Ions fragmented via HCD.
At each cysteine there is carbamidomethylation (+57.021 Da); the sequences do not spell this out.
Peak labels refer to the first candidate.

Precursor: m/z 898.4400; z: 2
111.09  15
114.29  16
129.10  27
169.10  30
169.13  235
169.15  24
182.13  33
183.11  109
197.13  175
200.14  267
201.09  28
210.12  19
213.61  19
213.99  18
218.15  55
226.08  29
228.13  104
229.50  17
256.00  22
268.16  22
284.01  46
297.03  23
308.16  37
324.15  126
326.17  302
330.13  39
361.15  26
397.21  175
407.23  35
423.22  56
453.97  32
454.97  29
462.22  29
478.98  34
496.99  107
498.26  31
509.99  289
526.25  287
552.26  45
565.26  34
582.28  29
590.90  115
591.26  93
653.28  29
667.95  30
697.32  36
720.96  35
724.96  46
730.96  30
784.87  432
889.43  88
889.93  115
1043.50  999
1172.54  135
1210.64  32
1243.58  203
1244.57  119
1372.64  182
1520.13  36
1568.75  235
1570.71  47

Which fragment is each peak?
129.10	y1-H2O
169.13	internal VP-CO
197.13	internal VP
200.14	a2
201.09	internal EA
210.12	b2-H2O
218.15	y2
228.13	b2
308.16	b3-NH3
326.17	internal PVE
330.13	internal EAE
397.21	internal PVEA
407.23	b4-NH3
462.22	y4
526.25	internal PVEAE
591.26	y5
784.87	y14^2
889.43	precursor-H2O^2
889.93	precursor-NH3^2
1043.50	y9
1172.54	y10
1243.58	y11
1372.64	y12
1568.75	y14

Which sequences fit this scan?
1) QVPVEAEPQNIEDEAK - 99%

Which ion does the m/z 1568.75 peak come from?
m/z 1568.75, ion y14, the last 14 residues (PVEAEPQNIEDEAK), charge 1+.

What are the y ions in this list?
y2, y4, y5, y9, y10, y11, y12 and y14.

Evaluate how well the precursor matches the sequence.
By calculation the m/z is 898.4391, which means an error of +1.0 ppm.